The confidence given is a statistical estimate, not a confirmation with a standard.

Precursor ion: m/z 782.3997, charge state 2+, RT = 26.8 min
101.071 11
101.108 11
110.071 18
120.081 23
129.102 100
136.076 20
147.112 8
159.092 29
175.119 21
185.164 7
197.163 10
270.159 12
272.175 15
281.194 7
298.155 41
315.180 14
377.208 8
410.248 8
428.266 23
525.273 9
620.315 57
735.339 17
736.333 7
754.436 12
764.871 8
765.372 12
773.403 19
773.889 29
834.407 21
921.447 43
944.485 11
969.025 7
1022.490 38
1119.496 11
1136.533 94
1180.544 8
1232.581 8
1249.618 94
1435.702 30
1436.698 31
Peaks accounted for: 101.108 a1, 159.092 imm W, 175.119 y1, 298.155 b2-NH3, 315.180 b2, 428.266 b3, 620.315 y5, 735.339 y6, 773.889 prec-NH3^2+, 834.407 y7, 921.447 y8, 944.485 b8, 1022.490 y9, 1119.496 y10-NH3, 1136.533 y10, 1232.581 y11-NH3, 1249.618 y11, 1435.702 y12, 1436.698 y12 isotope
Match: KWINTSVDGWTTR, secure
PTMs: none
Molecular formula: C70H106N20O21
Theoretical neutral mass: 1562.7841 Da
Precursor error: +0.5 ppm
Share of listed intensity explained: 66%
Backbone bonds with an ion: 9 of 12
Protein: Outer membrane autotransporter barrel domain protein (Amuc_1283, B2URM3)
Residues: 1521-1533
Precursor neutral mass: 1562.785 Da
Residues whose order the peaks leave open: G9-T12

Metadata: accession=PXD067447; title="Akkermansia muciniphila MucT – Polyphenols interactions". Sampled organism(s): Akkermansia muciniphila ATCC BAA-835. Sample details: strain: MucT (ATCC BAA-835); material: cells; medium: basal medium; treatment: vehicle control; time: 21 h. Digest: trypsin. How were the spectra acquired? On Orbitrap Exploris 480, using HCD.